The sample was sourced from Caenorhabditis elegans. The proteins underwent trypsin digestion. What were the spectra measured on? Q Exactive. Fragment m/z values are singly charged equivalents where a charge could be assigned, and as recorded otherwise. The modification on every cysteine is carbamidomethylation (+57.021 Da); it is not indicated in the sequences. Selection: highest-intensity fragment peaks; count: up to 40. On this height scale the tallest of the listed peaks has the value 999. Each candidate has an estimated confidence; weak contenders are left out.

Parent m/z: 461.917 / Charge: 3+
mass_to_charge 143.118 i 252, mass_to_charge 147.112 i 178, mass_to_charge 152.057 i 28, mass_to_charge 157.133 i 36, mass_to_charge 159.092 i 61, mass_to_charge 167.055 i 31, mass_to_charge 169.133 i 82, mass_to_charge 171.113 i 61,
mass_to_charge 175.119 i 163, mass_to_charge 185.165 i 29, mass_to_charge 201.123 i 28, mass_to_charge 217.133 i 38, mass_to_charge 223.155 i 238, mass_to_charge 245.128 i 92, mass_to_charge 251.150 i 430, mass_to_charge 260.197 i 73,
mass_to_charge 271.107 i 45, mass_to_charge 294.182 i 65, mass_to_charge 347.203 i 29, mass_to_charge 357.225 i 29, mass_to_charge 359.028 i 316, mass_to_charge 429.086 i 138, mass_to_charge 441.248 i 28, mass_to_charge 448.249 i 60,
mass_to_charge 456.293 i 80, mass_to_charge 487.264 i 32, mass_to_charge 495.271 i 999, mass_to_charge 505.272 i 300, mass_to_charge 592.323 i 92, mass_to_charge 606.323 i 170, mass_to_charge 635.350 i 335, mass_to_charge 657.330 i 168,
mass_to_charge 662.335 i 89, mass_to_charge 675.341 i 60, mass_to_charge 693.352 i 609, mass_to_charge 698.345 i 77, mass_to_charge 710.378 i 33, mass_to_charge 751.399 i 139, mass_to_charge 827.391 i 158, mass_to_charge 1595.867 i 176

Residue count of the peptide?
13 residues.

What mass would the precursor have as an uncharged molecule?
The m/z less the proton mass (1.00728), all multiplied by 3, is 1382.729 Da.

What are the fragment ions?
y1 = 175.119; y3 = 347.203; y4 = 448.249; y5 = 505.272; y6 = 606.323; y7 = 693.352; b2 = 251.150; b4 = 495.271; b5 = 592.323; y5-H2O = 487.264; y7-H2O = 675.341; a2 = 223.155; internal PF-CO = 217.133; internal PF = 245.128; internal PFPV = 441.248

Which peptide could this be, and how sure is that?
HIPFPVSTGTATR
Match confidence: very strong